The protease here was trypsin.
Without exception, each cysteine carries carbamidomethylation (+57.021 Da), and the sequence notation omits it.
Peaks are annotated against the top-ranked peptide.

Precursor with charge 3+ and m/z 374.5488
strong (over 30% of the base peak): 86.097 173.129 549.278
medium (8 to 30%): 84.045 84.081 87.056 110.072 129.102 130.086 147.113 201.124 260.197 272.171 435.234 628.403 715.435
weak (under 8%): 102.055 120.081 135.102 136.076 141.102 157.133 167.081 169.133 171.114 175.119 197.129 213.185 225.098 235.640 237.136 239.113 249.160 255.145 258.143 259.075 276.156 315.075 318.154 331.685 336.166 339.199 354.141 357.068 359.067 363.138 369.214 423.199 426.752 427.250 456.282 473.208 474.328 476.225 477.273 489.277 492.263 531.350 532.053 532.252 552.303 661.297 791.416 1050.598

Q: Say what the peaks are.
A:
* 147.113 = y1
* 260.197 = y2
* 531.350 = y5
* 628.403 = y6
* 715.435 = y7
* 426.752 = y8^2
* 477.273 = y9^2
* 1050.598 = y10
* 129.102 = y1-H2O
* 130.086 = y1-NH3
* 476.225 = b5-H2O
* 141.102 = a2
* 318.154 = internal PTH-H2O
* 336.166 = internal PTH
* 369.214 = internal PSAL
* 423.199 = internal PTHS
* 84.081 = imm K-NH3
* 86.097 = imm L/I
* 110.072 = imm H

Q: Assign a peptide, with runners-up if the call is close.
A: APTHSPSALIK
Probability: 99%

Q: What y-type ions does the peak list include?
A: y1, y2, y5, y6, y7, y8, y9 and y10.

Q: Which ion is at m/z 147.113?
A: The peak at m/z 147.113 is y1: the last residue (K), charge 1+.

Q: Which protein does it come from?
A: DNA 3'-5' helicase (B0X56_06155, A0ABD6QW99, Helicobacter pylori), residues 501 to 511 (shared; other genes: 24).

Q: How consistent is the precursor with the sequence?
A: +0.5 ppm, based on a calculated m/z of 374.5486.